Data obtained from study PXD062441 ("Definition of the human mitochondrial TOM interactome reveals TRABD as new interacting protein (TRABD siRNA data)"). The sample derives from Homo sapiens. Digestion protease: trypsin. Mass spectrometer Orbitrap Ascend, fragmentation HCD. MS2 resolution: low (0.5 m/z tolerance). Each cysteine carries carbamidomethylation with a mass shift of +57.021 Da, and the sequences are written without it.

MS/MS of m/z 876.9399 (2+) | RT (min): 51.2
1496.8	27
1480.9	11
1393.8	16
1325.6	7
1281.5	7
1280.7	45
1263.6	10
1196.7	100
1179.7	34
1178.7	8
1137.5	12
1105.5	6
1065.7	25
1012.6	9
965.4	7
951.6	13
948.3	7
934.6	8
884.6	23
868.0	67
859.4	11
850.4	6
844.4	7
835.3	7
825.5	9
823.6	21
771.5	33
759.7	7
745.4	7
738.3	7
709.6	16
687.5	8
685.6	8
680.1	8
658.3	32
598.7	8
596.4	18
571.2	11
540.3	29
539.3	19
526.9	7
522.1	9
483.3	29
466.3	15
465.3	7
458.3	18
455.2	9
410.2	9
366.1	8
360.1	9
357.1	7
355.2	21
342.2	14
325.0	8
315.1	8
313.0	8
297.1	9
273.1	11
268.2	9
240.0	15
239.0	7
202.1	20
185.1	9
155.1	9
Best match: QQGNEPSQILSLTGDR(+10)
Conf.: very high, 99%
Other possibilities: none
PTMs: a heavy SILAC label on R16
Formula: C65[13C]6H119N19[15N]4O28
Theoretical neutral mass: 1751.8678 Da
Matched intensity: 49%
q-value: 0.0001
Protein's organism: Homo sapiens
Assigned peaks: 185.1 -> y1 +R(+10), 357.1 -> y3 +GD, 458.3 -> y4 +T, 571.2 -> y5 +L, 658.3 -> y6 +S, 771.5 -> y7 +L, 884.6 -> y8 +I, 1012.6 -> y9 +Q, 1196.7 -> y11 +PS, 1325.6 -> y12 +E, 1496.8 -> y14 +GN, 1178.7 -> y11-H2O, 1179.7 -> y11-NH3, 239.0 -> b2-H2O, 240.0 -> b2-NH3, 297.1 -> b3-NH3, 410.2 -> b4-H2O, 539.3 -> b5-H2O, 540.3 -> b5-NH3, 965.4 -> b9-NH3, 868.0 -> prec-H2O^2